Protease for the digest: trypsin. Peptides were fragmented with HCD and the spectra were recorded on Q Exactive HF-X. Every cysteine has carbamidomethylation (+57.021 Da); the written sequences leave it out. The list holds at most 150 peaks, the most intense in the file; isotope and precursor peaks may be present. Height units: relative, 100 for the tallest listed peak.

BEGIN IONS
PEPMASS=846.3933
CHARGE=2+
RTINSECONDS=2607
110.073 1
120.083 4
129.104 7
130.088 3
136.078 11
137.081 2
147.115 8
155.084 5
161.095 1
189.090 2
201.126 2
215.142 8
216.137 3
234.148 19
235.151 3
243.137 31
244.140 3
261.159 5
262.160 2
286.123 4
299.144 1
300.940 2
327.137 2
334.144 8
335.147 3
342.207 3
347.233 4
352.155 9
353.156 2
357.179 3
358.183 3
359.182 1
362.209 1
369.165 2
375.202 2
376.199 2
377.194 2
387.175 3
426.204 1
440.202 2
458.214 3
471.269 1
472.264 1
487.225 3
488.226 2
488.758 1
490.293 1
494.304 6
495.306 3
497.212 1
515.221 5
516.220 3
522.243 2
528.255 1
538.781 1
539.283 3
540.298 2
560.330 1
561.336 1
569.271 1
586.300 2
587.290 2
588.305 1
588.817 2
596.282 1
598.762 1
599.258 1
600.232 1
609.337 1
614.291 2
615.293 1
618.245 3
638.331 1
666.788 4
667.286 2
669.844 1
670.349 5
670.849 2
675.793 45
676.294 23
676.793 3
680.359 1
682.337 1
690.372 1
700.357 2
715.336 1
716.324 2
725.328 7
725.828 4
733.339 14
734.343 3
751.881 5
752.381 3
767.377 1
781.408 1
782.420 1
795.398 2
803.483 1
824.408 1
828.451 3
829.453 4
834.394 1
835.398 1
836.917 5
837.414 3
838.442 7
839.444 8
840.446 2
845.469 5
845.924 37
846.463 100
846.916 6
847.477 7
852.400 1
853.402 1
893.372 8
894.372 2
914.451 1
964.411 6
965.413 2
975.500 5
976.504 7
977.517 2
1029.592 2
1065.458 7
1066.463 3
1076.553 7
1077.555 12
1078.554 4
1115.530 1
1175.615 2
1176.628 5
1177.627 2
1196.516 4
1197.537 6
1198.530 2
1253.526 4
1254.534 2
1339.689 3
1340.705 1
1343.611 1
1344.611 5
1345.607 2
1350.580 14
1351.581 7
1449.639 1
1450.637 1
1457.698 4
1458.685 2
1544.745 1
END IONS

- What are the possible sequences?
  {"LEVPGMTACPNCGASK": 0.99}

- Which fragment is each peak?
  129.104 = y1-H2O; 130.088 = y1-NH3; 147.115 = y1; 155.084 = int. PG; 215.142 = a2; 216.137 = y2-H2O; 234.148 = y2; 235.151 = y2 M+1; 243.137 = b2; 244.140 = b2 M+1; 286.123 = int. PGM; 342.207 = b3; 362.209 = y4; 387.175 = int. PGMT; 458.214 = int. PGMTA; 522.243 = y5; 618.245 = int. PGMTAC; 666.788 = y13-H2O 2+; 667.286 = y13-H2O 2+ M+1; 675.793 = y13 2+; 676.294 = y13 2+ M+1; 676.793 = y13 2+ M+2; 715.336 = y7-H2O; 716.324 = y14-H2O 2+; 725.328 = y14 2+; 725.828 = y14 2+ M+1; 733.339 = y7; 734.343 = y7 M+1; 781.408 = b8-H2O; 893.372 = y8; 894.372 = y8 M+1; 964.411 = y9; 965.413 = y9 M+1; 1065.458 = y10; 1066.463 = y10 M+1; 1253.526 = y12; 1254.534 = y12 M+1; 1350.580 = y13; 1351.581 = y13 M+1; 1449.639 = y14; 1450.637 = y14 M+1

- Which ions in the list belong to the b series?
  b2 and b3.

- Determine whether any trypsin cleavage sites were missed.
  Zero.

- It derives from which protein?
  Large ribosomal subunit protein bL32 (rpmF, A0A1D2KPS4, Brochothrix thermosphacta), residues 22 to 37.

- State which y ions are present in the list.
  y1, y2, y4, y5, y7, y8, y9, y10, y12, y13 and y14.